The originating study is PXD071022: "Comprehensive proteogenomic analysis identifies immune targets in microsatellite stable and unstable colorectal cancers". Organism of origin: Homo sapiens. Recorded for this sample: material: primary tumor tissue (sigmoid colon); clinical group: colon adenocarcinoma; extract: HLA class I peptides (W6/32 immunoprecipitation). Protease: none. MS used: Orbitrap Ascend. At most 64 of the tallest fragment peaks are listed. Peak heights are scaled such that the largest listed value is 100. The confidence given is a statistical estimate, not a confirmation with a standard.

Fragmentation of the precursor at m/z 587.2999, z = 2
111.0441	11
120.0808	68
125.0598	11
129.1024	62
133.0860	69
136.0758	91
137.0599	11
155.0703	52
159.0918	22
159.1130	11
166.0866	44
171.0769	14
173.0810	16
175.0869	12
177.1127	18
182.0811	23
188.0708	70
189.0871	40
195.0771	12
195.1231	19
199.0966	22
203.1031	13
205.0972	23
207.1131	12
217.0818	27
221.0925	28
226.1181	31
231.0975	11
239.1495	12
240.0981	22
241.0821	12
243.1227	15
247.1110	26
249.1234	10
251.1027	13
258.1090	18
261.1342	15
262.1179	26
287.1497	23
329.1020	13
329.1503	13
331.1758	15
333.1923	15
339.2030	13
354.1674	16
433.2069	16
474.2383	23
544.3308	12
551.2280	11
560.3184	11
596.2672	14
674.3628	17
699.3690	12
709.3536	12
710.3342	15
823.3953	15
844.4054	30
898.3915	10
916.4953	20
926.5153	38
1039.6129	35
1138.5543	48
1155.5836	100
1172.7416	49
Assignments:
205.0972  y1
333.1923  y2
560.3184  y4
674.3628  y5
916.4953  y7
258.1090  b2
240.0981  b2-H2O
241.0821  b2-NH3
354.1674  b3-NH3
596.2672  b5-H2O
709.3536  b6-H2O
710.3342  b6-NH3
823.3953  b7-H2O
159.0918  imm W
Assignment: QELENLNKW (probable, 90%)
Chemical formula: C52H80N14O17
Matched intensity: 14%
Backbone bonds with an ion: 5 of 8
Protein: 3',5'-cyclic-AMP phosphodiesterase 4A (PDE4A, P27815)
Location: 367-375
Species: Homo sapiens
Stretches of unproven order: Q1-E2, L3-E4, L6-N7